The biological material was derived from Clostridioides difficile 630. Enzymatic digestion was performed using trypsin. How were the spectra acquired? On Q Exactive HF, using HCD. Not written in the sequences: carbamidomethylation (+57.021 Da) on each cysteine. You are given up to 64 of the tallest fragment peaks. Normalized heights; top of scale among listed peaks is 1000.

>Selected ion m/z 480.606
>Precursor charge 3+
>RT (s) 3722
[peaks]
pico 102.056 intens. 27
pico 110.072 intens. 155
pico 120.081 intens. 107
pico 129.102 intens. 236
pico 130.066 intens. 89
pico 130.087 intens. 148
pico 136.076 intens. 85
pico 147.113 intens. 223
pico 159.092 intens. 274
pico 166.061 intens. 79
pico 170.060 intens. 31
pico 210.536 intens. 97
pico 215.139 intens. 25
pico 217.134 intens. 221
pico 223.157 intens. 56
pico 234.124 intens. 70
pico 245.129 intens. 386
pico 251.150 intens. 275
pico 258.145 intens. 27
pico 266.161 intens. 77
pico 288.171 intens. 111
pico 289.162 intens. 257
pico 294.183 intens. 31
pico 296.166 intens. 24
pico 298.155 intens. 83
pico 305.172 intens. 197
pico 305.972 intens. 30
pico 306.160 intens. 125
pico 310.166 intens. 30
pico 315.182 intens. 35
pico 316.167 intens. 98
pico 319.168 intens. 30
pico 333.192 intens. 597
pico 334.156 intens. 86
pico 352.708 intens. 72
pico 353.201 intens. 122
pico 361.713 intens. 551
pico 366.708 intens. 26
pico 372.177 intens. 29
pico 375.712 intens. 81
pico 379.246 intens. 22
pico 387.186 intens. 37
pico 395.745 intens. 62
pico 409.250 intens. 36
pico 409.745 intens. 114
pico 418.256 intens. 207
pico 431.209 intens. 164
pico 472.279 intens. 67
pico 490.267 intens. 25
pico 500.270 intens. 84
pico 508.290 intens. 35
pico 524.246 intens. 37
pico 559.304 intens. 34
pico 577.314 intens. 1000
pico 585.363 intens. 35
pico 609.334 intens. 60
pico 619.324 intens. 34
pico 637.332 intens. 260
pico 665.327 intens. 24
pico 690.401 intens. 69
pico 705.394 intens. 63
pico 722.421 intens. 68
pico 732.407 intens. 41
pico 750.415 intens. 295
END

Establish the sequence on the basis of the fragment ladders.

The precursor sits at m/z 480.606 with charge 3+, so the neutral mass is 1438.796 Da.

Reading the y ions from the C-terminus, with water plus a proton (19.018) as the start:
y1 147.113: +128.095 = K
y2 333.192: +186.079 = W
y4 577.314: +244.122 = a gap that could be F + P, or L/I + M
y5 690.401: +113.087 = L/I
Intact peptide (MH+) less the final y ion: 749.40 = residues not identified by this step

We read the b series from the N-terminus, starting from a proton (1.007):
b2 251.150: +250.143 = a gap that could be H + L/I
b3 379.246: +128.096 = K
b4 508.290: +129.044 = E
b5 637.332: +129.042 = E
b6 750.415: +113.083 = L/I

These steps get as far as [250.143 Da]KEELL[244.122 Da]WK, leaving the gaps open. Any L could be I.

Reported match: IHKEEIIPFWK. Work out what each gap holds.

IH accounts for the 250.143 gap (calc. 250.143).
PF accounts for the 244.122 gap (calc. 244.121).
Calculated mass 1438.797 Da; observed 1438.796 Da.

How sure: almost certain
Fragment ions: imm E 102.056, imm H 110.072, imm F 120.081, y1-18 129.102, y1-17 130.087, y1 147.113, imm W 159.092, internal PF-28 217.134, a2 223.157, internal PF 245.129, b2 251.150, internal KE 258.145, internal HK 266.161, y4(2+) 289.162, internal FW-28 306.160, b5-18(2+) 310.166, y2-18 315.182, y2-17 316.167, b5(2+) 319.168, y2 333.192, internal FW 334.156, b6-18(2+) 366.708, internal EEI 372.177, b6(2+) 375.712, b3 379.246, internal KEE 387.186, internal PFW 431.209, internal KEEI 500.270, b4 508.290, internal HKEE 524.246, y4-18 559.304, y4 577.314, a5 609.334, b5-18 619.324, b5 637.332, y5 690.401, a6 722.421, b6-18 732.407, b6 750.415